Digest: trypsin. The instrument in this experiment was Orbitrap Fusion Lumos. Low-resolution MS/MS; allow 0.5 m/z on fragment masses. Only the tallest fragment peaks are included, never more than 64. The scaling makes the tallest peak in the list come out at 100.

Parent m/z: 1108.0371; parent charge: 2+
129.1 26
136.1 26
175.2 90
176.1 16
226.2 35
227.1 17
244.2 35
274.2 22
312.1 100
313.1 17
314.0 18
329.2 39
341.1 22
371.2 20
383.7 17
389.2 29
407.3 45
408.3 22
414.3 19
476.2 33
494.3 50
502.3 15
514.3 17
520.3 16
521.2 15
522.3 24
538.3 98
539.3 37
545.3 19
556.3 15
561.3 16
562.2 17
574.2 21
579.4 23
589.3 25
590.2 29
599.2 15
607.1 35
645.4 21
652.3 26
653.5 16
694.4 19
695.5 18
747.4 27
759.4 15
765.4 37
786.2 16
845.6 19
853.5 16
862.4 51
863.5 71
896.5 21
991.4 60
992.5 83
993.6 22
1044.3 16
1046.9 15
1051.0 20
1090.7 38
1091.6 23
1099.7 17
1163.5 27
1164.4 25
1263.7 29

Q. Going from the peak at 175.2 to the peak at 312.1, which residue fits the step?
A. The residue matching the gap of 136.9 is histidine (H), residue mass 137.1.

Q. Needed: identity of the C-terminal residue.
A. Arginine, written R.

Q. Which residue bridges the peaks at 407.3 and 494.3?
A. Gap of 87.0 observed, consistent with residue mass 87.0 for serine (S).

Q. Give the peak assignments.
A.
m/z 136.1: immonium Y
m/z 175.2: y(1)
m/z 226.2: b(2)-H2O
m/z 244.2: b(2)
m/z 312.1: y(2)
m/z 389.2: b(3)-H2O
m/z 407.3: b(3)
m/z 476.2: b(4)-H2O
m/z 494.3: b(4)
m/z 520.3: y(4)-H2O
m/z 538.3: y(4)
m/z 539.3: y(4) iso1
m/z 579.4: a(5)
m/z 589.3: b(5)-H2O
m/z 590.2: b(5)-NH3
m/z 652.3: y(5)
m/z 694.4: b(6)
m/z 747.4: b(7)-H2O
m/z 765.4: y(6) or b(7)
m/z 862.4: y(7)
m/z 991.4: y(8)
m/z 1163.5: y(10)
m/z 1164.4: y(10) iso1

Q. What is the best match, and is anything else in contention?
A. DKYSISASTVGDEPLNPEHR
Posterior probability: 99%
Not ruled out: none in contention

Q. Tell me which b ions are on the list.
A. b2, b3, b4 and b6.

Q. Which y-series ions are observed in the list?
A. y1, y2, y4, y5, y7, y8 and y10.